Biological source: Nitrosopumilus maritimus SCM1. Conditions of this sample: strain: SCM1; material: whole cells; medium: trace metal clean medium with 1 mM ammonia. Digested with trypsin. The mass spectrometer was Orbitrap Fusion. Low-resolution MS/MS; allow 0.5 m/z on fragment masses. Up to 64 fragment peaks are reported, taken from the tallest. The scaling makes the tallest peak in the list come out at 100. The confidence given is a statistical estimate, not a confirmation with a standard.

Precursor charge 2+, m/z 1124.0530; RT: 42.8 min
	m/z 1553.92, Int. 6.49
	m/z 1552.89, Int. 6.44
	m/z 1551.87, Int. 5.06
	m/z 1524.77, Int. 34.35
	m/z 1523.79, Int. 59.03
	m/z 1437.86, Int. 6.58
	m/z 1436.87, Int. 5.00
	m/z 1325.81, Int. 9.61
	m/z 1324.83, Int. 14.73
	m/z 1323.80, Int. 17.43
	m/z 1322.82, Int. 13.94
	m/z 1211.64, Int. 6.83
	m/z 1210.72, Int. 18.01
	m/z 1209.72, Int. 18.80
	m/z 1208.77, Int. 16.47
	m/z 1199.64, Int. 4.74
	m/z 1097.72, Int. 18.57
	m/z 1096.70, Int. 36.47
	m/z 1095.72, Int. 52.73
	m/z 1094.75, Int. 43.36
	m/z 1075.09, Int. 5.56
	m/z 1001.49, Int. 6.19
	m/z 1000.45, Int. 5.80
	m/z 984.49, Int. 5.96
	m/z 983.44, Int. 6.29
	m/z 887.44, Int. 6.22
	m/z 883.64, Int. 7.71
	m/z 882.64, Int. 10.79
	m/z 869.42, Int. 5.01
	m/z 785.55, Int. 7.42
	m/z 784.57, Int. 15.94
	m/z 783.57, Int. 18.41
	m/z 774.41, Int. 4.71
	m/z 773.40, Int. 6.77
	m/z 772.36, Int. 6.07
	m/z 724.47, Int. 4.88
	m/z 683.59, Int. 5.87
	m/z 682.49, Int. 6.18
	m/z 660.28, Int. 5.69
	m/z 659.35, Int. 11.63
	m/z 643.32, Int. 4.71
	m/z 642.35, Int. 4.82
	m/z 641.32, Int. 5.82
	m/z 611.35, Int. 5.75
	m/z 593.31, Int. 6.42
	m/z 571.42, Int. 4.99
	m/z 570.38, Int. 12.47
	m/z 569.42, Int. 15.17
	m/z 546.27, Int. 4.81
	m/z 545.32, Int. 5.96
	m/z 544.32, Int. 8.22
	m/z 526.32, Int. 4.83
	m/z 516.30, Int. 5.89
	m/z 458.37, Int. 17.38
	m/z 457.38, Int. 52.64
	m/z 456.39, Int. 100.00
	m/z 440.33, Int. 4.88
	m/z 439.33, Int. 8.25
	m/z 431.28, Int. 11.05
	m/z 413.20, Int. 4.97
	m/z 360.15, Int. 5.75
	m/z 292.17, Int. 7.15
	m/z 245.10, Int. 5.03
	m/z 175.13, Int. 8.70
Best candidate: YQFTAIPESGGTFSVTADISR [fairly high]
Modified residues: none | Chemical formula: C100H151N25O34 | Monoisotopic mass: 2246.0855 Da | Precursor error: +2.6 ppm | Explained intensity: 31% | Cleavages seen: 8 of 20 | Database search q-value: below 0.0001 | Species: Nitrosopumilus maritimus | Precursor neutral mass: 2246.091 Da | Order taken from the database: Y1-Q2, T4-A5, P7-S9, T12-S20
Fragment annotation: 175.13 y(1), 292.17 b(2), 439.33 b(3), 544.32 y(5)-NH3, 593.31 b(5)-H2O, 611.35 b(5), 724.47 b(6), 1094.75 b(10), 1096.70 y(10), 1097.72 y(10) M+1, 1210.72 y(12), 1211.64 y(12) M+1, 1523.79 y(15), 1524.77 y(15) M+1